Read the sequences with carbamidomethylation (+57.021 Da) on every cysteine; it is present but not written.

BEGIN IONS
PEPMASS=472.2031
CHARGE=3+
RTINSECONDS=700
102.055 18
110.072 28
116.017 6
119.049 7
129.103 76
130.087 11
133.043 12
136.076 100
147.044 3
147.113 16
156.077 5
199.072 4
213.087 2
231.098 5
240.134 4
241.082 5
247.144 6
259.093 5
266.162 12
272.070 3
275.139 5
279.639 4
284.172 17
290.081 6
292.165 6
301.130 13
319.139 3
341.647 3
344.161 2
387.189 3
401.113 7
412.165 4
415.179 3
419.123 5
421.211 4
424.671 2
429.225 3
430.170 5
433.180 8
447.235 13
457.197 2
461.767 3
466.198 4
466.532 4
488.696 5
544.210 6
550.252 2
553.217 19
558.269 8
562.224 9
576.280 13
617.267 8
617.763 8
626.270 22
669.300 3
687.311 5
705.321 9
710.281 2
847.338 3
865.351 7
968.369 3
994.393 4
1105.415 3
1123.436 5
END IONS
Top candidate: YKEECEEYHK
Match probability: 99%
Modifications: only the fixed ones; Calculated mass: 1413.5871 Da; Share of listed intensity explained: 89%; Bonds covered: 9 of 9; Protein: Tropomyosin (NEZAVI_LOCUS12627, A0A9P0HK91); Species: Nezara viridula; Measured neutral mass: 1413.587 Da; Stretches of unproven order: none
Peaks accounted for: 102.055 -> immonium E | 110.072 -> immonium H | 129.103 -> y1-H2O+ | 130.087 -> y1-NH3+ | 133.043 -> immonium C(cam) | 136.076 -> immonium Y | 147.113 -> y1+ | 231.098 -> internal EE-CO | 241.082 -> internal EE-H2O | 259.093 -> internal EE | 266.162 -> y2-H2O+ | 272.070 -> internal EC-H2O | 275.139 -> b2-NH3+ | 279.639 -> y4-H2O++ | 284.172 -> y2+ | 290.081 -> internal EC | 292.165 -> b2+ | 301.130 -> internal YH | 344.161 -> y5-H2O++ | 387.189 -> internal KEE | 401.113 -> internal EEC-H2O | 412.165 -> internal EYH-H2O | 419.123 -> internal EEC | 421.211 -> b3+ | 424.671 -> y6-NH3++ | 429.225 -> y3-H2O+ | 430.170 -> internal EYH | 433.180 -> y6++ | 447.235 -> y3+ | 466.198 -> precursor-H2O+++ | 466.532 -> precursor-NH3+++ | 488.696 -> y7-H2O++ | 550.252 -> b4+ | 553.217 -> y8-H2O++ | 558.269 -> y4-H2O+ | 562.224 -> y8++ | 576.280 -> y4+ | 617.267 -> y9-H2O++ | 617.763 -> y9-NH3++ | 626.270 -> y9++ | 687.311 -> y5-H2O+ | 705.321 -> y5+ | 710.281 -> b5+ | 847.338 -> y6-H2O+ | 865.351 -> y6+ | 968.369 -> b7+ | 994.393 -> y7+ | 1123.436 -> y8+

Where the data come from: organism=Nezara viridula. The sample: material: salivary glands; sex and stage: mature female; extract: soluble protein extract, trypsin digest. Proteins were proteolysed with trypsin. Instrument | Q Exactive Plus.